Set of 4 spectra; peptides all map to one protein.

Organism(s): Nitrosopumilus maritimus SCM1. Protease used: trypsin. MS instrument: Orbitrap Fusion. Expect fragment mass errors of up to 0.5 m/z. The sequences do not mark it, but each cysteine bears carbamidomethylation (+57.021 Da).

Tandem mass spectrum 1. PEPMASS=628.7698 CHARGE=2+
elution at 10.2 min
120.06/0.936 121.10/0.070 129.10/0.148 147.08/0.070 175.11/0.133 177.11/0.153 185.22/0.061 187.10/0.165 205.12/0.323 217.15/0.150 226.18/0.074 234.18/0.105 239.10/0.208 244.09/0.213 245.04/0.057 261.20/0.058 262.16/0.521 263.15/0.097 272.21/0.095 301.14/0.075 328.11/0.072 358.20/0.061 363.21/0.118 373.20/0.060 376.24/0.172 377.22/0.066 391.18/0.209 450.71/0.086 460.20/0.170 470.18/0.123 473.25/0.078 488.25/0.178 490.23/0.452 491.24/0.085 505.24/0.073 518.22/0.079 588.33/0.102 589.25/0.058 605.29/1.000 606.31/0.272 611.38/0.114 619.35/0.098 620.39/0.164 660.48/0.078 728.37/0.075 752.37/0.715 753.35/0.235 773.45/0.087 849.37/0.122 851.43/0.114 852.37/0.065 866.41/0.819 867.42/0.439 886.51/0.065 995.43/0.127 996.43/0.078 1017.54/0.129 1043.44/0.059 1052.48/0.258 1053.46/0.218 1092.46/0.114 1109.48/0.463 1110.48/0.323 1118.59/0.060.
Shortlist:
* FGGENFDNNSR (prob. 99%)
Marked peaks:
175.11 → y1 +R
376.24 → y3 +NS
490.23 → y4 +N
605.29 → y5 +D
752.37 → y6 +F
866.41 → y7 +N
1052.48 → y9 +GE
1109.48 → y10 +G
205.12 → b2 +FG
391.18 → b4 +GE
505.24 → b5 +N
358.20 → y3-H2O
473.25 → y4-NH3
588.33 → y5-NH3
849.37 → y7-NH3
1092.46 → y10-NH3
187.10 → b2-H2O
244.09 → b3-H2O
373.20 → b4-H2O
488.25 → b5-NH3
177.11 → a2
234.18 → a3
363.21 → a4
262.16 → y2 or b3
995.43 → y8 or b9
491.24 → y4+i
606.31 → y5+i
753.35 → y6+i
867.42 → y7+i
1053.46 → y9+i
1110.48 → y10+i

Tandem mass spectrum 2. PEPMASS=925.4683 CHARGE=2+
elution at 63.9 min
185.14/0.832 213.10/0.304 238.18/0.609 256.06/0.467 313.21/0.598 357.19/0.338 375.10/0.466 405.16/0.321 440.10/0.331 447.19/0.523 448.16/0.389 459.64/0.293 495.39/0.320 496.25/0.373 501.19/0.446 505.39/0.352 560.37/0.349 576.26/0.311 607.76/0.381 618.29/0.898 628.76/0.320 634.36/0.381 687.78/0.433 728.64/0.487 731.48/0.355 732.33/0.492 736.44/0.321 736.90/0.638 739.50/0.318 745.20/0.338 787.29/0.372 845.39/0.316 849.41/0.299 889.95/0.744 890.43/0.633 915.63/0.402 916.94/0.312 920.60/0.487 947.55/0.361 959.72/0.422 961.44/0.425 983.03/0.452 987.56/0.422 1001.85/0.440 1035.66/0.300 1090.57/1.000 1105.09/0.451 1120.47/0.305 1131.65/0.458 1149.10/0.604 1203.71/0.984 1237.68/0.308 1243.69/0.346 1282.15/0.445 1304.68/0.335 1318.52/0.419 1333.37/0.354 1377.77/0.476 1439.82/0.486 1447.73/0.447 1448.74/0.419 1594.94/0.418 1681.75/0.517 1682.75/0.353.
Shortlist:
* APSFDELEETLLNLMK (prob. 99%)
Marked peaks:
505.39 → y4
618.29 → y5 +L
731.48 → y6 +L
961.44 → y8 +ET
1090.57 → y9 +E
1203.71 → y10 +L
1447.73 → y12 +DE
1594.94 → y13 +F
1681.75 → y14 +S
889.95 → y15(2+) +P
256.06 → b3 +APS
732.33 → a7
1448.74 → y12+i
1682.75 → y14+i

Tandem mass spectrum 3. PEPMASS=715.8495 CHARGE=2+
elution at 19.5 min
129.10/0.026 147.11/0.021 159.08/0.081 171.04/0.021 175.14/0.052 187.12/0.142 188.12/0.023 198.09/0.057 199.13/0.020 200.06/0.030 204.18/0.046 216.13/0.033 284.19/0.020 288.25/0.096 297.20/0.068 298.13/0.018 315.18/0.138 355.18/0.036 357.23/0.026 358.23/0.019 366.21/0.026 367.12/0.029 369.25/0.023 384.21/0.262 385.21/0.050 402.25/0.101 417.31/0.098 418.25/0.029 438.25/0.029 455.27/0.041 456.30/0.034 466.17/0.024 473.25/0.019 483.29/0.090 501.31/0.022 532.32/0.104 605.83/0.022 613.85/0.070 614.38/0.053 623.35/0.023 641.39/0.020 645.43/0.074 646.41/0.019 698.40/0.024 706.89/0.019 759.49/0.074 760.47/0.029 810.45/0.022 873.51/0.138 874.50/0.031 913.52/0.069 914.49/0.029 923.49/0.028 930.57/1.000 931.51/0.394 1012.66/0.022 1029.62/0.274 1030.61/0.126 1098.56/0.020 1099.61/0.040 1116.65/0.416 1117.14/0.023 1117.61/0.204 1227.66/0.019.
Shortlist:
* DAQSVGNNLDELR (prob. 99%)
Marked peaks:
175.14 → y1 +R
288.25 → y2 +L
417.31 → y3 +E
532.32 → y4 +D
645.43 → y5 +L
759.49 → y6 +N
873.51 → y7 +N
930.57 → y8 +G
1029.62 → y9 +V
1116.65 → y10 +S
187.12 → b2 +DA
315.18 → b3 +Q
402.25 → b4 +S
501.31 → b5 +V
913.52 → y8-NH3
1012.66 → y9-NH3
1098.56 → y10-H2O
1099.61 → y10-NH3
1227.66 → y11-NH3
297.20 → b3-H2O
384.21 → b4-H2O
483.29 → b5-H2O
159.08 → a2
418.25 → y3+i
646.41 → y5+i
760.47 → y6+i
874.50 → y7+i
914.49 → y8-NH3+i
931.51 → y8+i
1030.61 → y9+i

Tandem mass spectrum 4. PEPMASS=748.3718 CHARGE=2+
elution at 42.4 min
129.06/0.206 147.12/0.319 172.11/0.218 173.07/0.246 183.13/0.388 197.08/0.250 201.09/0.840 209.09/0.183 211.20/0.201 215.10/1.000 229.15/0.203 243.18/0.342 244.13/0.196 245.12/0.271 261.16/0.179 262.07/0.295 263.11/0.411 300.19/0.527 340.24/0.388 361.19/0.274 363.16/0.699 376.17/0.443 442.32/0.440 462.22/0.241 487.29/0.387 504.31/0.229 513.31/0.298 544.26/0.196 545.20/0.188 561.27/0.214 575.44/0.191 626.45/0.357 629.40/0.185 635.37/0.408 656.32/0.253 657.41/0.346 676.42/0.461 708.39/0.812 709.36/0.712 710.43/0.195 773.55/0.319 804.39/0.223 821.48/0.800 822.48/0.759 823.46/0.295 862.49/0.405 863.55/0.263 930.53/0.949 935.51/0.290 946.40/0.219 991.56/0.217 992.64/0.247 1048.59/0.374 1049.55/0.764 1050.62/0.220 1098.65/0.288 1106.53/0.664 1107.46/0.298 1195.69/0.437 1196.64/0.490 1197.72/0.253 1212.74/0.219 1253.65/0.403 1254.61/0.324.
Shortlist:
* ELFDEWTLVSEK (prob. 99%)
Marked peaks:
147.12 → y1 +K
363.16 → y3 +SE
462.22 → y4 +V
575.44 → y5 +L
676.42 → y6 +T
862.49 → y7 +W
991.56 → y8 +E
1106.53 → y9 +D
1253.65 → y10 +F
243.18 → b2 +EL
129.06 → y1-H2O
215.10 → a2
487.29 → b4-H2O or y8-H2O(2+)
863.55 → y7+i
1107.46 → y9+i
1254.61 → y10+i

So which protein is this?
Uncharacterized protein (Nmar_0630, A9A397).

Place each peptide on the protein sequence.
APSFDELEETLLNLMK (247-262), ELFDEWTLVSEK (618-629), FGGENFDNNSR (835-845), DAQSVGNNLDELR (861-873).

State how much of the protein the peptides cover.
5%, that is 52 of 970 residues.